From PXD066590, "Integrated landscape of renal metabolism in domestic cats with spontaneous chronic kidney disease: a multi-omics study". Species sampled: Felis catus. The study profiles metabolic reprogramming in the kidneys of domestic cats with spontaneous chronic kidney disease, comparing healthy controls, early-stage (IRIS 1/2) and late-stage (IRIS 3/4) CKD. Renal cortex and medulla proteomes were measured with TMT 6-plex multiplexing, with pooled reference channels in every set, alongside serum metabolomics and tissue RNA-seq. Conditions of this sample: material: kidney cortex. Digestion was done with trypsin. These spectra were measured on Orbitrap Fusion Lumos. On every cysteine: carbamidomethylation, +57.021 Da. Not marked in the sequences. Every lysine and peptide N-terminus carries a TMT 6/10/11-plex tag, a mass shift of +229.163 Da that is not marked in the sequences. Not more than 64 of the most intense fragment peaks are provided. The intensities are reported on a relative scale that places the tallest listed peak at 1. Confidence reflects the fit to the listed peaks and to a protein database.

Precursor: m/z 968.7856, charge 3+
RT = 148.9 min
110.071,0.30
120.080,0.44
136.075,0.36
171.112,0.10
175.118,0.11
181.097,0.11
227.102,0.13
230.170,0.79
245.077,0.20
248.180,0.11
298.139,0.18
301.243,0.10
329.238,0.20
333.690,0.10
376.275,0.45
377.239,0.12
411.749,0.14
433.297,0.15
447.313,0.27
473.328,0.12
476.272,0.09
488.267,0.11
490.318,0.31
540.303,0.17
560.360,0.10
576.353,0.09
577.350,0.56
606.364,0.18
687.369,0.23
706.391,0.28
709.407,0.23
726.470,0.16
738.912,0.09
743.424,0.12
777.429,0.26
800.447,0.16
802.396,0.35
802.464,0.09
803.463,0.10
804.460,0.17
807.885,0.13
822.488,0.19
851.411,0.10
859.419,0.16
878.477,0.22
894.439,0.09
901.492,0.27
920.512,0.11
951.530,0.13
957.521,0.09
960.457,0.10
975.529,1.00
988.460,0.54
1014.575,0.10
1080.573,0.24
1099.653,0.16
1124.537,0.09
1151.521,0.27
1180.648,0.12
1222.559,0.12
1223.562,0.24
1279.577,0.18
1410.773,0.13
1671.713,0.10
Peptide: FYFN[Deamidated]GEYAGFDEMQPTAESGGK
Match confidence: firm
Other candidates: n/a
Modified residues: deamidation on N4; Formula: C126[13C]8H188N26[15N]2O42S; Calculated monoisotopic mass: 2903.3366 Da; Precursor mass error: -0.6 ppm; Matched intensity: 56%; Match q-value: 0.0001; Source protein: Phosphoserine phosphatase (PSPH, A0ABI7XMX9); Observed mass: 2903.335 Da
Peaks accounted for:
immonium F: 120.080
immonium Y: 136.075
whole tag: 230.170
DE internal: 245.077
y1: 376.275
b1: 377.239
y2: 433.297
y8(2+): 488.267
y3: 490.318
b2: 540.303
y4: 577.350
b3: 687.369
y5: 706.391
y6: 777.429
b4: 802.396
b5: 859.419
y7: 878.477
y8-H2O: 957.521
y8: 975.529
b6: 988.460
b7: 1151.521
b8: 1222.559
b9: 1279.577